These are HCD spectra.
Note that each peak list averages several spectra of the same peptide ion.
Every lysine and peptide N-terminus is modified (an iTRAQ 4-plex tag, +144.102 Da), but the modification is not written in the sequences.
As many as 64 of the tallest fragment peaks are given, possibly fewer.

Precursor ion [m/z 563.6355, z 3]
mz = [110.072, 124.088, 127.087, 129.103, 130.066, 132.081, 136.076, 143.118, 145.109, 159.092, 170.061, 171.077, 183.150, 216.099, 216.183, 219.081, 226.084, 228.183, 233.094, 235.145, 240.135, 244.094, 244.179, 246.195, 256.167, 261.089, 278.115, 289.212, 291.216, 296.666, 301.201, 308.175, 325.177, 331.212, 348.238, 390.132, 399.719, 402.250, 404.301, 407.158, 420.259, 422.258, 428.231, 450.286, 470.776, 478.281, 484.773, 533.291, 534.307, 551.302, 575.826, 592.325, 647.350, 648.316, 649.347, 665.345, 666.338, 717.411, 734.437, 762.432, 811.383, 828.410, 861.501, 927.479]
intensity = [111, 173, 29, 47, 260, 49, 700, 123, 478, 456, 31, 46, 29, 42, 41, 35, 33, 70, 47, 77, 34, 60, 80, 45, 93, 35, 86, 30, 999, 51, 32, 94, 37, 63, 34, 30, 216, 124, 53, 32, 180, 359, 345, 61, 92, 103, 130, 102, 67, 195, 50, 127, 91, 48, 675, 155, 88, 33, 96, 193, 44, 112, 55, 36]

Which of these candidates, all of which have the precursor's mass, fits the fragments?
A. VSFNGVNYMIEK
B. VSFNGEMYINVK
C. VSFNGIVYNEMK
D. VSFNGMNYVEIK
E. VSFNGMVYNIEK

The answer is C.

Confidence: 99%
Fragment annotation: y1 = 291.216, y2 = 422.258, y3 = 551.302, y4 = 665.345, y5 = 828.410, y6 = 927.479, b1 = 244.179, b2 = 331.212, b3 = 478.281, b4 = 592.325, b5 = 649.347, b6 = 762.432, b7 = 861.501, y3-H2O = 533.291, y4-NH3 = 648.316, y5-NH3 = 811.383, a1 = 216.183, a3 = 450.286, a6 = 734.437, internal-NE-CO = 216.099, internal-NE-H2O = 226.084, internal-EM-CO = 233.094, internal-NE = 244.094, internal-EM = 261.089, internal-YN = 278.115, internal-YNE = 407.158, immonium Y = 136.076, whole tag = 145.109, y4 isotope = 666.338